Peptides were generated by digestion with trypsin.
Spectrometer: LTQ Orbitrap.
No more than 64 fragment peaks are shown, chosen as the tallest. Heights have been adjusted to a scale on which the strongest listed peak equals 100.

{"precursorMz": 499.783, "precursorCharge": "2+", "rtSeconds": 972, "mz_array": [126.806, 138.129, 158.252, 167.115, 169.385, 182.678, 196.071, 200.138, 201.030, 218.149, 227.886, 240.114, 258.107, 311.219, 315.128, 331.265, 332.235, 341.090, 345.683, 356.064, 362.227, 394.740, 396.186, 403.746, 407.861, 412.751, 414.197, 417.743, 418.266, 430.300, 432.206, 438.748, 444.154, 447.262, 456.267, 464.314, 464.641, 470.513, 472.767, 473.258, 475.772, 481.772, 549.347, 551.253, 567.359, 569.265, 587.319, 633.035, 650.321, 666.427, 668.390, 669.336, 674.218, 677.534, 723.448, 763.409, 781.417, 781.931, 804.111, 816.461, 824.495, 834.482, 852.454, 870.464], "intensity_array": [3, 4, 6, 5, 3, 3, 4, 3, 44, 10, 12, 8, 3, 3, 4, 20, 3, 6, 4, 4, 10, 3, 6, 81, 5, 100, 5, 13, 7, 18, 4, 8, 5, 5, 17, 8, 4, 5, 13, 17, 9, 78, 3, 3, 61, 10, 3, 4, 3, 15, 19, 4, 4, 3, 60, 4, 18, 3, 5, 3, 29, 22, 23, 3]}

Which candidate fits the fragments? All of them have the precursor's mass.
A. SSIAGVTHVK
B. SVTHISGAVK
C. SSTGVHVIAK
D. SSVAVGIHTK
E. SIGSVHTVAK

(C)
b and y ions matched: 4 for A, 2 for B, 13 for C, 4 for D and 5 for E.

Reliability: 0.99
Peak labels: 200.14 -> y2-H2O; 218.15 -> y2; 258.11 -> b3-H2O; 315.13 -> b4-H2O; 362.23 -> y7++; 403.75 -> y8-H2O++; 412.75 -> y8++; 414.20 -> b5-H2O; 430.30 -> y4; 432.21 -> b5; 447.26 -> y9-H2O++; 456.27 -> y9++; 551.25 -> b6-H2O; 567.36 -> y5; 569.27 -> b6; 650.32 -> b7-H2O; 666.43 -> y6; 723.45 -> y7; 763.41 -> b8-H2O; 781.42 -> b8; 824.50 -> y8; 852.45 -> b9